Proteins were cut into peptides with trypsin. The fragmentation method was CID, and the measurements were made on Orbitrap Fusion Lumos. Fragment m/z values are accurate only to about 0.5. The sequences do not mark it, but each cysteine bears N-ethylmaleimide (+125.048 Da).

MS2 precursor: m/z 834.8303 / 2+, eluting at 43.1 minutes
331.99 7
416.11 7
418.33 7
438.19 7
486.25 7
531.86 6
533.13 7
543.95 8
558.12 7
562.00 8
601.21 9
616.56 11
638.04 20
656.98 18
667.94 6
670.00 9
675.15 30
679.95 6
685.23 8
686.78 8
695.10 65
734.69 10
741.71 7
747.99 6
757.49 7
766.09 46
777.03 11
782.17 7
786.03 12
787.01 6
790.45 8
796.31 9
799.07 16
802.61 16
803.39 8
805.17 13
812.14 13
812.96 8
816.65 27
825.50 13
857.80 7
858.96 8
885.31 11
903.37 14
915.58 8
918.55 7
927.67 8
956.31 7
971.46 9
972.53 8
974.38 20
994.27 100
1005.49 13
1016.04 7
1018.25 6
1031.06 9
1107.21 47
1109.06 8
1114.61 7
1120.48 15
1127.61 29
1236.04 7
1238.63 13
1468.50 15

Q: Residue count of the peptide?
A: 15 amino acid residues.

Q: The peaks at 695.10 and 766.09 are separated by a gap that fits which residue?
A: Observed 70.99, residue mass 71.04, matched to alanine (A).

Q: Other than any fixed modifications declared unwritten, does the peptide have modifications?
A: Modified: yes (oxidation on M11).

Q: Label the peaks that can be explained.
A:
mz,ion
543.95,b5-H2O
562.00,b5
638.04,y6
656.98,b6-H2O
675.15,b6
695.10,y7
734.69,y13++
766.09,y8
825.50,parent-H2O++
885.31,b7-H2O
903.37,b7
956.31,b8-H2O
974.38,b8
994.27,y9
1031.06,b9
1107.21,y10
1468.50,y13

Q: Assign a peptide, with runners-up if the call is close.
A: VTDDMLCAGDM(+15.99)DGGK (confidence 99%)

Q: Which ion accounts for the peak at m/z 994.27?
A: The signal at m/z 994.27 is annotated y9: the last 9 residues (CAGDMDGGK), charge 1+.

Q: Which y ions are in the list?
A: y6, y7, y8, y9, y10 and y13.

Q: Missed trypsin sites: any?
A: No missed cleavages.

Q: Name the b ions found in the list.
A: b5, b6, b7, b8 and b9.